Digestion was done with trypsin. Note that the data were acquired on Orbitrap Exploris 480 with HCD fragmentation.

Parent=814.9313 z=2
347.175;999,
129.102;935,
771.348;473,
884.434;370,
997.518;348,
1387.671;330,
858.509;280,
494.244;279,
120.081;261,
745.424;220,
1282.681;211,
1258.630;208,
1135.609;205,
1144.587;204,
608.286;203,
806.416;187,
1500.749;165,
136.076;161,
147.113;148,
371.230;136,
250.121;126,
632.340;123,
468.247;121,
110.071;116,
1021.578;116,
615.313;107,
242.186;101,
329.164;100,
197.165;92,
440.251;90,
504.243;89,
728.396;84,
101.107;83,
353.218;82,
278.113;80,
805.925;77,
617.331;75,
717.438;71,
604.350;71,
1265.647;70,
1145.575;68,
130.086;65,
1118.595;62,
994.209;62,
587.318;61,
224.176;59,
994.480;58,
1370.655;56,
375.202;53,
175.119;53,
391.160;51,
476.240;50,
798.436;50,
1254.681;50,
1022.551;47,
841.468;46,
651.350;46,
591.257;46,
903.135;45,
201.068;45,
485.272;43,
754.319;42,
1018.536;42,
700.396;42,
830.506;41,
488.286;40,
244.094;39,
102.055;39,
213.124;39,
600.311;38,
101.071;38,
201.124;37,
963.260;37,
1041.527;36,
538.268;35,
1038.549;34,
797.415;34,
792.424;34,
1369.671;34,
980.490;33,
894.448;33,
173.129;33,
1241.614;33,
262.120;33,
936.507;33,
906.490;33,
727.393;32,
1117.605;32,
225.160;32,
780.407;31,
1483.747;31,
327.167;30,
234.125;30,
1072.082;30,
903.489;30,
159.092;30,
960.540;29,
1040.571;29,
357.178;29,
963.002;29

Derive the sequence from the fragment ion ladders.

With m/z 814.9313 and charge 2+, the precursor has a neutral mass of 1627.848 Da.

Stepping through the y ions from the C-terminus, beginning from water plus a proton (19.018):
y1 147.113: +128.095 = K
y2 250.121: +103.008 = C
y3 347.175: +97.054 = P
y4 494.244: +147.069 = F
y5 608.286: +114.042 = N
y6 771.348: +163.062 = Y
y7 884.434: +113.086 = L/I
y8 997.518: +113.084 = L/I
y9 1144.587: +147.069 = F
y10 1258.630: +114.043 = N
y11 1387.671: +129.041 = E
y12 1500.749: +113.078 = L/I
Delta mass, final y ion to intact peptide (MH+): 128.11 = K

The b-ion series, read from the N-terminus, with a start of 1.007 (one proton):
b2 242.186: +241.179 = possibly K + L/I
b3 371.230: +129.044 = E
b4 485.272: +114.042 = N
b5 632.340: +147.068 = F
b6 745.424: +113.084 = L/I
b7 858.509: +113.085 = L/I
b8 1021.578: +163.069 = Y
b9 1135.609: +114.031 = N
b10 1282.681: +147.072 = F
From the final b ion to the whole peptide (MH+ minus water): 328.16 = a gap, not read here

The sequence assigned to this spectrum is KLENFLIYNFPCK, and its computed mass is 1627.843 Da. Caveat: nothing in these steps tells L from I.

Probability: 99%
Labelled peaks:
147.113 y1 +K
250.121 y2 +C
347.175 y3 +P
494.244 y4 +F
608.286 y5 +N
771.348 y6 +Y
884.434 y7 +I
997.518 y8 +L
1144.587 y9 +F
1258.630 y10 +N
1387.671 y11 +E
1500.749 y12 +L
242.186 b2 +KL
371.230 b3 +E
485.272 b4 +N
632.340 b5 +F
745.424 b6 +L
858.509 b7 +I
1021.578 b8 +Y
1135.609 b9 +N
1282.681 b10 +F
129.102 y1-H2O
130.086 y1-NH3
329.164 y3-H2O
591.257 y5-NH3
754.319 y6-NH3
980.490 y8-NH3
1241.614 y10-NH3
1369.671 y11-H2O
1370.655 y11-NH3
224.176 b2-H2O
225.160 b2-NH3
353.218 b3-H2O
468.247 b4-NH3
615.313 b5-NH3
728.396 b6-NH3
1117.605 b9-H2O
1118.595 b9-NH3
1265.647 b10-NH3
101.107 a1
604.350 a5
1254.681 a10
805.925 precursor-H2O²⁺
806.416 precursor-NH3²⁺
201.068 PC internal
234.125 NF-CO internal
244.094 EN internal
262.120 NF internal
278.113 YN internal
357.178 LEN internal
375.202 NFL internal
391.160 ENF internal
488.286 NFLI internal
504.243 LENF internal
538.268 IYNF internal
102.055 immonium E
120.081 immonium F
136.076 immonium Y